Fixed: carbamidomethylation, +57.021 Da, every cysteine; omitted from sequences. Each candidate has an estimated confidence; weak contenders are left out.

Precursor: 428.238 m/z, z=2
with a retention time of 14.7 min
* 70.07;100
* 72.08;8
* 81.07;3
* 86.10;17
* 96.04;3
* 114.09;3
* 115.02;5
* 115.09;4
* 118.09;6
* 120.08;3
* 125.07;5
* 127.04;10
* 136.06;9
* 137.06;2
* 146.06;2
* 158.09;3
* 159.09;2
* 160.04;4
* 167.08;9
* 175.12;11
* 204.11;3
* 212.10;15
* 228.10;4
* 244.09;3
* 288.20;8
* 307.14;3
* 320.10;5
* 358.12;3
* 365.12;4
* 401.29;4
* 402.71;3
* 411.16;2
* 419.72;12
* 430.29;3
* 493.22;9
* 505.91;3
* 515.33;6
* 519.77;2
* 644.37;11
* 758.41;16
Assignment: PNENLLR (99%)
Modifications: none | Explained intensity: 62% | Backbone bonds with an ion: 6 of 6 | Cleavage: one end was not made by the enzyme | Residues whose order the peaks leave open: none
Peak identities: 175.12 [y1]; 288.20 [y2]; 401.29 [y3]; 515.33 [y4]; 644.37 [y5]; 758.41 [y6]; 212.10 [b2]; 158.09 [y1-NH3]; 419.72 [p-NH3^2+]; 244.09 [int NE]; 70.07 [imm(P)]; 86.10 [imm(L/I)]

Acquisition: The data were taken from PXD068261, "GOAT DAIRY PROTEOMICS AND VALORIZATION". Source organism: Capra hircus. Sample details: strain: Murciano-Granadina; material: mature milk whey; time: full lactation; method: reversed-phase LC-MS/MS, positive mode, Q-TOF. The digest was prepared with trypsin.